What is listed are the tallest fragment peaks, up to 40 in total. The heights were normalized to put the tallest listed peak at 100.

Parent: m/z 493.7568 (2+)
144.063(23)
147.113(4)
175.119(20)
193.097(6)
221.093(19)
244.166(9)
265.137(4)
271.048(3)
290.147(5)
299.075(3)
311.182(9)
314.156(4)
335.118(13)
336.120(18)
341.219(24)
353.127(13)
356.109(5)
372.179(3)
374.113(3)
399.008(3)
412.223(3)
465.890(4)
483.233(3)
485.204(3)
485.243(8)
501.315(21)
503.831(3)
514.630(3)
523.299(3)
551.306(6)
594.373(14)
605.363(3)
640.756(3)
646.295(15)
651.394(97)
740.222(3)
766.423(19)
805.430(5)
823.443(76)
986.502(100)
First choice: YGDGPRPPK
Reliability: very high, 99%
Other contenders: none
PTMs: none | Elemental formula: C44H67N13O13 | Theoretical neutral mass: 985.4981 Da | Precursor error: +0.9 ppm | Backbone bonds with an ion: 7 of 8 | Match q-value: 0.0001 | Source protein: ATP-dependent RNA helicase A (Dhx9, O70133) | Protein positions: 1156-1164 | Organism: Mus musculus
Labelled peaks: [(147.113, "y1 +K"), (244.166, "y2 +P"), (341.219, "y3 +P"), (594.373, "y5 +PR"), (651.394, "y6 +G"), (766.423, "y7 +D"), (823.443, "y8 +G"), (412.223, "y8++"), (221.093, "b2 +YG"), (336.120, "b3 +D"), (646.295, "b6 +GPR"), (372.179, "b7++ +P"), (805.430, "y8-H2O"), (193.097, "a2"), (485.243, "precursor-NH3++"), (986.502, "precursor"), (311.182, "int(GPR)")]

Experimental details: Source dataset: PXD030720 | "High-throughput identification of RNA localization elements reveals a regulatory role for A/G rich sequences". Organism(s): Mus musculus. Sample conditions: material: RNA pull-down eluate from differentiated neuronal cell lysate; extract: desthiobiotinylated RNA affinity purification. The protease used was trypsin. Mass spectrometer used: Q Exactive HF. Charge deconvolution was applied to those fragments whose charge was readable.